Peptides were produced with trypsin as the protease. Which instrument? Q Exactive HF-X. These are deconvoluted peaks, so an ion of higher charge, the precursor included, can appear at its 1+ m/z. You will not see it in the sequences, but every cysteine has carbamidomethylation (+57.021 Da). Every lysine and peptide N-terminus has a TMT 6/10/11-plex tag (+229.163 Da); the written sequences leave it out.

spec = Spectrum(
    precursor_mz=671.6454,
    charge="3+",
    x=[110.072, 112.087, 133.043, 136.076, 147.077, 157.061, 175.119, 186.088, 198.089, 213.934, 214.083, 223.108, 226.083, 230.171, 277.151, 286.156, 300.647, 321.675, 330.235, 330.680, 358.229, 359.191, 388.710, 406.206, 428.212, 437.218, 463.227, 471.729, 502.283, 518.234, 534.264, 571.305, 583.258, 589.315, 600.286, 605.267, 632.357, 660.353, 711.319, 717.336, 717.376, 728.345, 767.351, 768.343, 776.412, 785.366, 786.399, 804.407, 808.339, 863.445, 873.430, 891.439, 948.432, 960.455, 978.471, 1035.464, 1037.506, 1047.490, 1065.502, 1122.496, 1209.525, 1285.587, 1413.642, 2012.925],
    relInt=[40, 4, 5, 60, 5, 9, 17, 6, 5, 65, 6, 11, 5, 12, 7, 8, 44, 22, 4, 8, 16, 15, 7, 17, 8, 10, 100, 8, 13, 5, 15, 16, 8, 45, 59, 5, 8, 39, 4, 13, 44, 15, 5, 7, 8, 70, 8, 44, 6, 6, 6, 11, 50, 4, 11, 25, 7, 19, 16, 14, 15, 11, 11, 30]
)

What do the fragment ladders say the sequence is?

Precursor record: m/z 671.6454 | charge 3+ | neutral mass 2011.914 Da.

The y series is read from the C-terminus and starts from water plus a proton (19.018):
y1 175.119: +156.101 = R
y(n) 406.206: +231.087 = possibly A + C(+57.02)
y(n) 463.227: +57.021 = G
y(n) 600.286: +137.059 = H
y(n) 728.345: +128.059 = Q
y(n) 785.366: +57.021 = G
y(n) 948.432: +163.066 = Y
y(n) 1035.464: +87.032 = S
y(n) 1122.496: +87.032 = S
y(n) 1209.525: +87.029 = S
From the final y ion to the full peptide (MH+): 803.40 = unidentified residues

b ladder, starting at 1.007 for a proton, read from the N-terminus:
b1 358.229: +357.222 = Q with the terminal +229.16
b3 502.283: +144.054 = possibly G + S
b4 589.315: +87.032 = S
b5 660.353: +71.038 = A
b6 717.376: +57.023 = G
b7 804.407: +87.031 = S
b8 891.439: +87.032 = S
b9 978.471: +87.032 = S
b10 1065.502: +87.031 = S
b12 1285.587: +220.085 = possibly G + Y
b13 1413.642: +128.055 = Q

The steps fix Q<144.054>SAGSSSSYGQHG<231.087>R, where a mass stands for residues that they leave open.

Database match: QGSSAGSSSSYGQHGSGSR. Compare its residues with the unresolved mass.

GS weighs 144.053, for the gap of 144.054.
SGS weighs 231.086, for the gap of 231.087.
Whole peptide: calculated 2011.915 Da, measured 2011.914.

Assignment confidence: 0.99
Peak labels: 463.227 is y_5, 785.366 is y_8, 136.076 is Y immonium, 600.286 is y_6, 948.432 is y_9, 589.315 is b_4, 804.407 is b_7, 717.376 is b_6, 300.647 is y_6++, 110.072 is H immonium, 660.353 is b_5, 2012.925 is parent, 1035.464 is y_10, 1047.490 is b_10-H2O, 175.119 is y_1, 406.206 is y_4, 1065.502 is b_10, 571.305 is b_4-H2O, 358.229 is b_1, 1209.525 is y_12, 728.345 is y_7, 1122.496 is y_11, 502.283 is b_3, 230.171 is tag ion, 1413.642 is b_13, 1285.587 is b_12, 891.439 is b_8, 978.471 is b_9, 776.412 is a_7, 632.357 is a_5, 786.399 is b_7-H2O, 583.258 is y_6-NH3, 768.343 is y_8-NH3, 1037.506 is a_10, 873.430 is b_8-H2O, 863.445 is a_8, 186.088 is int. GQ, 605.267 is y_12++, 767.351 is y_8-H2O, 518.234 is y_10++, 960.455 is b_9-H2O, 112.087 is R-NH3 immonium, 711.319 is y_7-NH3, 330.235 is a_1